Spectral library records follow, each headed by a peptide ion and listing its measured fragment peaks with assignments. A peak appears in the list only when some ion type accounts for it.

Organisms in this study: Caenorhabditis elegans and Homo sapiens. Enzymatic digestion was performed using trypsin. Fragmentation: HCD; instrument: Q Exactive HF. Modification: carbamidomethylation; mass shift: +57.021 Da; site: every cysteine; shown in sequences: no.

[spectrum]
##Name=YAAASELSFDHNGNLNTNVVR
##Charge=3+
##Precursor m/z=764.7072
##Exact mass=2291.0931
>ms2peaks
207.113; 1.00 [a2] / 235.107; 0.87 [b2] / 175.119; 0.55 [y1] / 306.145; 0.45 [b3] / 1100.589; 0.27 [y10] / 619.318; 0.22 [y11(2+)]
986.544; 0.22 [y9] / 214.119; 0.21 [internal NV] / 1237.636; 0.21 [y11] / 850.438; 0.20 [y15(2+)] / 201.124; 0.20 [internal LS] / 1029.510; 0.20 [y19(2+)]
958.469; 0.19 [y17(2+)] / 217.082; 0.17 [internal SE] / 793.890; 0.17 [y14(2+)] / 702.390; 0.16 [y6] / 186.124; 0.15 [internal NV-28] / 159.077; 0.12 [internal AS]
1020.993; 0.11 [y19-17(2+)] / 994.001; 0.11 [y18(2+)] / 1586.771; 0.11 [y14] / 1352.674; 0.10 [y12] / 785.377; 0.10 [y14-17(2+)] / 216.099; 0.09 [internal NT]
1499.749; 0.09 [y13] / 741.868; 0.09 [y13-17(2+)] / 588.347; 0.09 [y5]
Confidence in the match: 99%